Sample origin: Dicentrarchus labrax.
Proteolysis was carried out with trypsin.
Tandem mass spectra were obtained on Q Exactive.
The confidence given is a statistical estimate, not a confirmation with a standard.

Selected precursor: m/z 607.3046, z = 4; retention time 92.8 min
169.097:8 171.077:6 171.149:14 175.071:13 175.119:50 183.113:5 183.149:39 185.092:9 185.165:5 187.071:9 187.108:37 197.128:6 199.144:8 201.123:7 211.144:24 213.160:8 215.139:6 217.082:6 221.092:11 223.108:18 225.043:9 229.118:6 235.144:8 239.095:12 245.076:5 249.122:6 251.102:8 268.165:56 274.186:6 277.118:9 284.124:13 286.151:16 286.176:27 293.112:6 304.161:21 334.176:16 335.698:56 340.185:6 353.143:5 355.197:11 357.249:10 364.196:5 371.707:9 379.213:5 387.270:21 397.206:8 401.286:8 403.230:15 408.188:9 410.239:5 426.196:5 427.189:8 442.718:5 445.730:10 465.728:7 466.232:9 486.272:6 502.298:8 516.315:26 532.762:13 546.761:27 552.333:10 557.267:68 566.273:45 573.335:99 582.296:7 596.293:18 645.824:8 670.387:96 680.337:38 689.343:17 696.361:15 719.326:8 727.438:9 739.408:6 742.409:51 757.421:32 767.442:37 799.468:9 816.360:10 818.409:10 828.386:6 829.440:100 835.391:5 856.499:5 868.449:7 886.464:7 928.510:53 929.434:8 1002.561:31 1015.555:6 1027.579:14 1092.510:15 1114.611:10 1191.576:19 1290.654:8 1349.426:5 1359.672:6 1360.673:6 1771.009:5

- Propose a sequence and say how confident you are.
  DSPLEHHLYVVSYESPGEIVR
Match confidence: high
Next best: none in contention

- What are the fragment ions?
  y5 = 573.335, y6 = 670.387, b14+++ = 557.267, y6++ = 335.698, internal-VVS-H2O = 268.165, y1 = 175.119, b12-H2O++ = 680.337, y7 = 757.421, b9++ = 546.761, internal-VVS = 286.176, y4 = 516.315, y3 = 387.270, b10 = 1191.576, b10++ = 596.293, b12++ = 689.343, b9 = 1092.510, internal-PGE = 284.124, a2 = 175.071, b7 = 816.360, internal-PGEI = 397.206, b11++ = 645.824, b11 = 1290.654, y8-H2O = 868.449, y8 = 886.464, internal-PLE = 340.185, y7-H2O = 739.408, b12-H2O isotope = 1360.673, b12-H2O = 1359.672, y2 = 274.186, b14++ = 835.391, y7++ = 379.213

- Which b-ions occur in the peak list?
  b7, b9, b10, b11, b12 and b14.

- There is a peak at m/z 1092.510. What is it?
  Assignment for m/z 1092.510: b9, i.e. the first 9 residues (DSPLEHHLY), charge 1+.